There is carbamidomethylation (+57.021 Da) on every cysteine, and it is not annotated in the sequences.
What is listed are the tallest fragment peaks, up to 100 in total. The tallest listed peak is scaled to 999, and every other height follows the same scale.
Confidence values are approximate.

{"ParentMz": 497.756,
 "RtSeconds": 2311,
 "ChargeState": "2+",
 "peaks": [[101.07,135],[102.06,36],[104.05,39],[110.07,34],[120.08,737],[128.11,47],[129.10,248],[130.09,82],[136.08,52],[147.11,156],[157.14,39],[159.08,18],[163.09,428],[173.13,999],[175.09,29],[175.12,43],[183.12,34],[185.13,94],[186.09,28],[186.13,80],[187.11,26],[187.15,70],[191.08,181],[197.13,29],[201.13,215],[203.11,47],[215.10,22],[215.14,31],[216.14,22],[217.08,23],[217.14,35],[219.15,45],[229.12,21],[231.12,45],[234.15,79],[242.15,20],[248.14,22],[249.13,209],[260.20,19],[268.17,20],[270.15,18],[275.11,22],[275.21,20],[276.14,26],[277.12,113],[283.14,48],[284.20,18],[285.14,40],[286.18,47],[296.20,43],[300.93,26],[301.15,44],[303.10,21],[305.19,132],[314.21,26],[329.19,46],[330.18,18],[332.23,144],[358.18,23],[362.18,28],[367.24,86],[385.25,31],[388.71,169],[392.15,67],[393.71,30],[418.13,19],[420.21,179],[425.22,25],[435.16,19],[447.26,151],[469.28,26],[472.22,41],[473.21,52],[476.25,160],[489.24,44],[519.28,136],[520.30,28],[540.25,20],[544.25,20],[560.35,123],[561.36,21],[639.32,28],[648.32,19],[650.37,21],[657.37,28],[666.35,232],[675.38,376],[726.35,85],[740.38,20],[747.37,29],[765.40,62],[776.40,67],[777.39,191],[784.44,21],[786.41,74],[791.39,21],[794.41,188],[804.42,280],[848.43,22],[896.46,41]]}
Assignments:
- 147.11: y1+ +K
- 275.21: y2+ +K
- 332.23: y3+ +G
- 447.26: y4+ +D
- 560.35: y5+ +I
- 675.38: y6+ +D
- 804.42: y7+ +E
- 191.08: b1+ +[Carbamyl]-F
- 435.16: b3+ +ED
- 129.10: y1-H2O+
- 130.09: y1-NH3+
- 657.37: y6-H2O+
- 329.19: y6-H2O++
- 786.41: y7-H2O+
- 393.71: y7-H2O++
- 163.09: a1+
- 489.24: precursor-NH3++
- 301.15: internal-DGK
- 102.06: E immonium
- 120.08: F immonium
Rank 1: [Carbamyl]-FEDIDGKK - 80%; or none of these - 20%
Neutral mass: 993.497 Da

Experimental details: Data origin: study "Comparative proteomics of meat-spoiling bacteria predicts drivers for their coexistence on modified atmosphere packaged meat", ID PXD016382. Experimental condition: material: bacterial cells; medium: meat simulation medium; time: exponential growth phase. Proteins were cut into peptides with trypsin. Acquisition: HCD on Q Exactive HF-X.